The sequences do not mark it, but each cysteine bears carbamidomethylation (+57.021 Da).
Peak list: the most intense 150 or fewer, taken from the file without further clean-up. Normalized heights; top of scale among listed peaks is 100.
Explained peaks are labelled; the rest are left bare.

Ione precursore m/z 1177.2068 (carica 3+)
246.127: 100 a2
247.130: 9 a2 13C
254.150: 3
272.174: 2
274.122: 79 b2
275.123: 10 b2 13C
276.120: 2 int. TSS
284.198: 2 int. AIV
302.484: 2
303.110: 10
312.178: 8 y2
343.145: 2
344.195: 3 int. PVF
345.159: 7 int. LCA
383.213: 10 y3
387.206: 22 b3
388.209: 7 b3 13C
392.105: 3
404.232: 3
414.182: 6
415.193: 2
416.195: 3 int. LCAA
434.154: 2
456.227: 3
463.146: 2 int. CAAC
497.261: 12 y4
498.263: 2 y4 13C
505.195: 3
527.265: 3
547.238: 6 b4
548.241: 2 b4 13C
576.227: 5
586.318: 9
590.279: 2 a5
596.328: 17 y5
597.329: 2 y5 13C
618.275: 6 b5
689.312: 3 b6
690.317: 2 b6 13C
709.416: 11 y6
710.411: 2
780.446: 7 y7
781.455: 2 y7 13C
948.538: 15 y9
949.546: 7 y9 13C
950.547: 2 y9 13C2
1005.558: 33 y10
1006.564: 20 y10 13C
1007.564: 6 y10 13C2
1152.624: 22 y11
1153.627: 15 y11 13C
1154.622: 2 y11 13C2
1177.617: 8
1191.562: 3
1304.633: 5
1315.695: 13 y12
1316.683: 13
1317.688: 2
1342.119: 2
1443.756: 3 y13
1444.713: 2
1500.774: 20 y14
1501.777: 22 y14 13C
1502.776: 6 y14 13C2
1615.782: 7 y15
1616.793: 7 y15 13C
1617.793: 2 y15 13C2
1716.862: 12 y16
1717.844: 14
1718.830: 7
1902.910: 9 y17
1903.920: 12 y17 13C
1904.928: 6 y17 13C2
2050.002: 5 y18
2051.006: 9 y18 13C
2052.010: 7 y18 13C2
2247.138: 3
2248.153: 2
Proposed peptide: CILCAACTSSCPVFWTDGQYFGPAAIVNAHR
P(correct): 0.99
Modified residues: only the fixed ones
Elemental formula: C154H229N43O45S4
Mass error: +4.3 ppm
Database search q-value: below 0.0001
Observed mass: 3528.599 Da

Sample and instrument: Source species: Microbacterium sp. Proteins were separated by SDS-PAGE, gel bands were excised and digested with trypsin, and peptides were analysed by nanoLC-MS/MS with a 180-min gradient on a Q Exactive HF. Conditions of this sample: strain: HG3. Digestion was done with trypsin. The data come from Q Exactive HF.